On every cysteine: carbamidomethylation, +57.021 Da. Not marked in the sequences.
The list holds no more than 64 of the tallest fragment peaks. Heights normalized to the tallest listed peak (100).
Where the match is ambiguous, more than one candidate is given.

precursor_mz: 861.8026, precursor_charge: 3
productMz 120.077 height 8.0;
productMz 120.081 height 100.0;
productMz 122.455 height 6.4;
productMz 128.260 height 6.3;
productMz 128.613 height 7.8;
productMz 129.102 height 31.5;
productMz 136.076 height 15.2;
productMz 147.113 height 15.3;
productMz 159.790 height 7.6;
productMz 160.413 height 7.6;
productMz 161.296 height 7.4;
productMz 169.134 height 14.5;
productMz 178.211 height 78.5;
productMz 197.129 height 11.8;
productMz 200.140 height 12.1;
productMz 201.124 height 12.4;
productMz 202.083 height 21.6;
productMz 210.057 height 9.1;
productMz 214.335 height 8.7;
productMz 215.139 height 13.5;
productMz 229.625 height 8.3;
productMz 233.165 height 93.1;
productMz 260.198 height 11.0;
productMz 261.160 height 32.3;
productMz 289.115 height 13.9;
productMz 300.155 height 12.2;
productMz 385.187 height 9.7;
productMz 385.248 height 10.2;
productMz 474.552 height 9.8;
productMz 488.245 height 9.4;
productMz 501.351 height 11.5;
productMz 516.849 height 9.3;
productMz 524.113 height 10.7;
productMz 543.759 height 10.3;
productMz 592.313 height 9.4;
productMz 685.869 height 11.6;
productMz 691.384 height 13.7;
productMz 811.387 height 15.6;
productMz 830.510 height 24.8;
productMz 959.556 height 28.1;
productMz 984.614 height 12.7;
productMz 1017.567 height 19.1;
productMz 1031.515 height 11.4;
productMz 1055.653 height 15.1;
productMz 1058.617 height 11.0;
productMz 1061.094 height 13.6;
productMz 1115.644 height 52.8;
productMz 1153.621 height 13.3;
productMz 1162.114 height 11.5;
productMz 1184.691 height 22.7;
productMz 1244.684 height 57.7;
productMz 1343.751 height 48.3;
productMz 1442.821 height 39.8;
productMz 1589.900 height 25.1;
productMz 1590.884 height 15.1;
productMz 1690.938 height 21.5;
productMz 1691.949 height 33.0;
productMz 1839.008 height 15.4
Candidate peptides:
* FISNSPVFTFVVEGVESIEVVRK via the M+1 peak, probability 90%
PTMs: none; Chemical formula: C120H188N28O35; Monoisotopic mass: 2581.3792 Da; Share of listed intensity explained: 64%; Measured neutral mass: 2582.386 Da (M+1 peak); Residues the ladder does not order: F1-I2, S3-S5, P6-F8, S17-E19, V20-R22
Explained peaks:
y1	147.11
y4	501.35
y7	830.51
y8	959.56
y9	1058.62
y10	1115.64
y11	1244.68
y12	1343.75
y13	1442.82
y14	1589.90
y15	1690.94
y18^2	1017.57
b2	261.16
y1-H2O	129.10
a2	233.17
int PV-CO	169.13
int PV	197.13
int IS	201.12
int SN	202.08
int SNS	289.12
int PVFTF	592.31
int PVFTFV	691.38
imm. F	120.08
y14 iso1	1590.88
y15 iso1	1691.95

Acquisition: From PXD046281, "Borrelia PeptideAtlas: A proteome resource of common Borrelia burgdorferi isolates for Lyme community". Sample species: Borreliella burgdorferi. Sample conditions: run type: fraction series; strain: B31-5A4; extract: total proteome, high pH reversed-phase fractionation; fraction: fraction 11.